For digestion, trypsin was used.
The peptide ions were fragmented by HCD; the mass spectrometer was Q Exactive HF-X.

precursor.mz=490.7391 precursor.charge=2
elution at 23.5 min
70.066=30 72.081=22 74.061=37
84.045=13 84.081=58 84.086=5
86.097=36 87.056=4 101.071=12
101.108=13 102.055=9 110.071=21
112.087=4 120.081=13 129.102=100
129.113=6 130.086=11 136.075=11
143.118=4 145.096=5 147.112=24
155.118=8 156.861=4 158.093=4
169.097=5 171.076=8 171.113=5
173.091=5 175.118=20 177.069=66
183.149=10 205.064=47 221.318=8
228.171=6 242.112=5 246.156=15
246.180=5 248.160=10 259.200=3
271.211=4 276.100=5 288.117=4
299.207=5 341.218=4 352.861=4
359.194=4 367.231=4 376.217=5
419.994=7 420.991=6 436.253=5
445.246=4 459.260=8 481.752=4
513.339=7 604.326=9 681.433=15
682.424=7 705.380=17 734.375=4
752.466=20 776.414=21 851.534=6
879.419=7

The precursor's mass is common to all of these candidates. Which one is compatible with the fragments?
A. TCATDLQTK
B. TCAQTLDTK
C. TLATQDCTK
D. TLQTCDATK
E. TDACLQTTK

A
Number of matched b and y ions: 9 for A, 7 for B, 3 for C, 3 for D and 4 for E.

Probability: 99%
Identified fragments: a1+ = 74.061; imm. Q-NH3 = 84.045; imm. K-NH3 = 84.081; imm. L/I = 86.097; imm. Q = 101.071; imm. K = 101.108; y1-H2O+ = 129.102; y1-NH3+ = 130.086; y1+ = 147.112; a2+ = 177.069; b2+ = 205.064; y2+ = 248.160; b3+ = 276.100; internal ATD = 288.117; y3-NH3+ = 359.194; y3+ = 376.217; y5+ = 604.326; y6+ = 705.380; y7+ = 776.414; y8+ = 879.419
Another precursor seems to contribute: KVAPAPAVVK (2+), giving b2+ = 228.171; y2+ = 246.180; b3+ = 299.207; y5+ = 513.339; y8+ = 752.466; y9+ = 851.534